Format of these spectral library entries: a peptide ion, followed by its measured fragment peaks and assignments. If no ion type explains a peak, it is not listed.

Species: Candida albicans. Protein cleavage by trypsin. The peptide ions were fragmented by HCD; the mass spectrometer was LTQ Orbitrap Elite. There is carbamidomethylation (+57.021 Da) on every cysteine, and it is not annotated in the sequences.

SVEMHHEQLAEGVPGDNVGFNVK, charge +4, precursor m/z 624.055
110.072	10 (imm(H)),
120.082	28 (imm(F)),
127.088	15 (internal-PG-CO),
129.103	27 (y(1)-H2O),
130.087	16 (y(1)-NH3),
147.114	30 (y(1)),
155.082	30 (internal-PG),
159.114	57 (a(2)),
177.103	9 (internal-GF-CO),
185.130	12 (internal-LA),
186.124	15 (internal-NV-CO),
187.073	9 (internal-EG),
187.109	21 (b(2)),
205.098	10 (internal-GF),
214.120	8 (internal-NV),
246.183	19 (y(2)),
258.110	33 (internal-EQ),
270.110	58 (internal-PGD),
316.151	12 (b(3)),
319.142	28 (internal-GFN),
360.226	16 (y(3)),
371.194	8 (internal-EQL),
384.154	57 (internal-PGDN),
418.210	11 (internal-NVGF),
483.219	10 (internal-PGDNV),
489.712	80 (b(8)^2),
507.294	11 (y(4)),
515.258	19 (y(10)-NH3^2),
523.770	62 (y(10)^2),
546.253	62 (b(9)^2),
564.317	100 (y(5)),
581.771	46 (b(10)^2),
584.250	7 (b(5)),
646.296	18 (b(11)^2),
663.385	20 (y(6)),
674.805	80 (b(12)^2),
721.312	11 (b(6)),
777.434	13 (y(7)),
850.354	14 (b(7)),
892.453	10 (y(8)),
932.447	11 (y(9)-NH3),
949.478	25 (y(9)),
978.417	29 (b(8)),
1029.497	8 (y(10)-NH3),
1046.533	15 (y(10)),
1091.497	19 (b(9)),
1348.606	14 (b(12)),
1447.675	15 (b(13))
Probability correct: 99%

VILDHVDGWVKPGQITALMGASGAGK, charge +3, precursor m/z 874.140
101.072	21 (imm(Q)),
110.072	42 (imm(H)),
129.103	100 (y(1)-H2O),
130.087	21 (y(1)-NH3),
147.114	33 (y(1)),
159.093	21 (imm(W)),
185.166	54 (a(2)),
204.136	27 (y(2)),
213.161	38 (b(2)),
283.143	41 (internal-PGQ),
396.229	18 (internal-PGQI),
419.230	18 (y(5)),
547.290	24 (y(7)),
578.334	19 (b(5)),
677.404	18 (b(6)),
678.334	16 (y(8)),
679.867	18 (y(15)^2),
791.412	21 (y(9)),
862.453	18 (y(10)),
963.503	41 (y(11)),
1035.537	35 (b(9)),
1057.589	39 (b(20)-NH3^2),
1134.596	29 (b(10)),
1358.709	44 (y(15)),
1359.731	26 (b(12))
Probability correct: 99%